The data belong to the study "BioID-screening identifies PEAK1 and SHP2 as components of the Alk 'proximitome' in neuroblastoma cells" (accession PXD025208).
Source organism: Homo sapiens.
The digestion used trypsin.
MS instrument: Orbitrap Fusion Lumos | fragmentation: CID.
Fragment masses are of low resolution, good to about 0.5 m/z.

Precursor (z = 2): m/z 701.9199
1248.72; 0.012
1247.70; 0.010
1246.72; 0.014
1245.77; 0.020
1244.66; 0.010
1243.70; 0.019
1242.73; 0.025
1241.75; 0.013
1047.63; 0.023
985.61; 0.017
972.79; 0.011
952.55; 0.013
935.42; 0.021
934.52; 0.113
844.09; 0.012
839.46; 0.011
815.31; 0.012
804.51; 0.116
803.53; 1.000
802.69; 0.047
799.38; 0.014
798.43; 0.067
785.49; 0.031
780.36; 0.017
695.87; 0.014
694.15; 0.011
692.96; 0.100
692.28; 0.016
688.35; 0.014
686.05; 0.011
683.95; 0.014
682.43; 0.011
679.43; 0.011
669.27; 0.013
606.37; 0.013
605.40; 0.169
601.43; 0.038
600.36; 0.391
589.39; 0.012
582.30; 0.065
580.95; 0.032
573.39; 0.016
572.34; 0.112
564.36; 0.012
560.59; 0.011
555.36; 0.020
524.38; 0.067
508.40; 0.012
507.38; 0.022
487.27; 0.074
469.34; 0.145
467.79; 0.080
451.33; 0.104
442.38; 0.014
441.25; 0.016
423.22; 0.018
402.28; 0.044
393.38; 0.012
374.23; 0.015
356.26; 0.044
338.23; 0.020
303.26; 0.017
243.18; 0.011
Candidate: EILLMPTPGK(+304.21), 99%
PTMs: a TMTpro tag on K10 | Molecular formula: C58[13C]7H112N12[15N]2O17S | Precursor mass error: +1.9 ppm | Matched intensity: 80% | Source protein: ALK tyrosine kinase receptor (ALK, Q9UM73) | Protein's organism: Homo sapiens
Labelled peaks:
| m/z | ion |
|---|---|
| 803.53 | y5+ |
| 600.36 | b5+ |
| 605.40 | y3+ |
| 469.34 | b4+ |
| 804.51 | y5+ isotope |
| 934.52 | y6+ |
| 572.34 | a5+ or y8-H2O++ |
| 451.33 | y1+ or b4-H2O+ |
| 692.96 | prec-H2O++ |
| 467.79 | y6++ |
| 524.38 | y7++ |
| 798.43 | b7+ |
| 582.30 | b5-H2O+ |
| 356.26 | b3+ |
| 402.28 | y5++ |
| 601.43 | b5+ isotope |
| 580.95 | y8++ |
| 785.49 | y5-H2O+ |
| 1047.63 | y7+ |
| 935.42 | y6+ isotope |
| 799.38 | b7+ isotope |
| 606.37 | y3+ isotope |